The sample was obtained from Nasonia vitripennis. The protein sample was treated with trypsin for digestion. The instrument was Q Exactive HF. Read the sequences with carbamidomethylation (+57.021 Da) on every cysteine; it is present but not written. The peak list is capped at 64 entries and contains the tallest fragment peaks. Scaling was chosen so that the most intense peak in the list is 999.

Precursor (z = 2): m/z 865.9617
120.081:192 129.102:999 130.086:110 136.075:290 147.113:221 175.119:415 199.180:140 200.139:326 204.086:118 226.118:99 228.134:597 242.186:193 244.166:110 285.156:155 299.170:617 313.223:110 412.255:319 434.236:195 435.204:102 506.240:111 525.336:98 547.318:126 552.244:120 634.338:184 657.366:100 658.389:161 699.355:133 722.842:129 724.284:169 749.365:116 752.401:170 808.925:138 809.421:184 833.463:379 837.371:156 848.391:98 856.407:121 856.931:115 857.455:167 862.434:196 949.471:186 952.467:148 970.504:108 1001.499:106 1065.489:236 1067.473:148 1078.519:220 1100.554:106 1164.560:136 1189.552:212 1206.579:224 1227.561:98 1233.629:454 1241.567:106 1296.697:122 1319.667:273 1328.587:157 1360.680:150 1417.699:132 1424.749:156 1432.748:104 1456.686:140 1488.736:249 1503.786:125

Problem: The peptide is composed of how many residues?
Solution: It contains 15 residues.

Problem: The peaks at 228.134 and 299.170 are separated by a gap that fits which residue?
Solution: gap=71.036; residue=alanine (A); residue mass=71.037

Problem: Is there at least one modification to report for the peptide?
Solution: The answer is no.

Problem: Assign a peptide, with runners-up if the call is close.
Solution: NIALLQESLDKACQK
Reliability: high, 99%

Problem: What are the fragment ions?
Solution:
ion	m/z
y1-18	129.102
b3	299.170
b2	228.134
a2	200.139
b4	412.255
y11	1319.667
y10	1206.579
y1	147.113
y9	1078.519
y10-17	1189.552
y7	862.434
y8	949.471
y14^2 isotope	809.421
y5	634.338
y13^2	752.401
p-17^2	857.455
y14^2	808.925
y13	1503.786
b12	1296.697
y6	749.365
y4	506.240
y1-17	130.086
y12	1432.748
y3	435.204
b5	525.336